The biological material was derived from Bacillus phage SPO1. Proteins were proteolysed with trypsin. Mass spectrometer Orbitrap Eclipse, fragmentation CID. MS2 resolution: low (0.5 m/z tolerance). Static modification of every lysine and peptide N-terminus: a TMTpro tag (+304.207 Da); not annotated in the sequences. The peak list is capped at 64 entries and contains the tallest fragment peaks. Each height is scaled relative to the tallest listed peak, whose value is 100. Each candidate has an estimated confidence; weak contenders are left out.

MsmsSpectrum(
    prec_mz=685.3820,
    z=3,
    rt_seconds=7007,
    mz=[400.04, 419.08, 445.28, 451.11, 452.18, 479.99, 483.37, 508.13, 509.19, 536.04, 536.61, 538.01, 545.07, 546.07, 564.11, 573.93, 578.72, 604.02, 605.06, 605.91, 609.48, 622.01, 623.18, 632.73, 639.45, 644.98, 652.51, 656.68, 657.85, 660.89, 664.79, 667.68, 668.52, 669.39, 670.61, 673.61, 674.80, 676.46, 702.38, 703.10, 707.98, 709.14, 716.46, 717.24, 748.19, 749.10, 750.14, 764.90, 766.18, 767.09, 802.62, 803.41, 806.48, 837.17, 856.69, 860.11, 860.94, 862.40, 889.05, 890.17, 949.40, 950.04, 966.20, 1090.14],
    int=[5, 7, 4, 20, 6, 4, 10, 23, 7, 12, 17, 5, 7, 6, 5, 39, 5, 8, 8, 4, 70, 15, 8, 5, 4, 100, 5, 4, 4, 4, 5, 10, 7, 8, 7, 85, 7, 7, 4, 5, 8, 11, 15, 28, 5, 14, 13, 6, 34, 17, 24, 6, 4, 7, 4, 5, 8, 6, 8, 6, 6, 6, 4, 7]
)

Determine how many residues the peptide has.
Residue count: 16.

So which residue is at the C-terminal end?
The residue is lysine (K).

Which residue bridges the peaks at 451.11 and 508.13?
The residue mass of glycine (G) is 57.02, which matches the gap of 57.02.

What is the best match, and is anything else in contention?
DALADVSIGAAGSNGK [firm]

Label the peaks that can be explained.
| m/z | ion |
|---|---|
| 644.98 | b11(2+) |
| 673.61 | b12(2+) |
| 609.48 | b10(2+) |
| 573.93 | b9(2+) |
| 766.18 | y5 |
| 802.62 | b15(2+) |
| 508.13 | y2 |
| 451.11 | y1 |
| 767.09 | y5 isotope |
| 622.01 | y3 |
| 749.10 | y5-17 |
| 536.04 | b8-18(2+) |
| 709.14 | y4 |
| 483.37 | y8(2+) |
| 605.06 | y3-17 |
| 604.02 | b3 |
| 623.18 | y3 isotope |
| 837.17 | y6 |
| 509.19 | y2 isotope |
| 545.07 | b8(2+) |
| 452.18 | y1 isotope |
| 632.73 | y11(2+) |
| 748.19 | y5-18 |
| 605.91 | y3-17 isotope |

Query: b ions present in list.
b3, b8, b9, b10, b11, b12 and b15.

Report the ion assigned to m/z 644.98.
What appears at m/z 644.98 is b11(2+), namely the first 11 residues (DALADVSIGAA), charge 2+.

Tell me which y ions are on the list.
y1, y2, y3, y4, y5, y6, y8 and y11.

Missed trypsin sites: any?
No missed cleavages.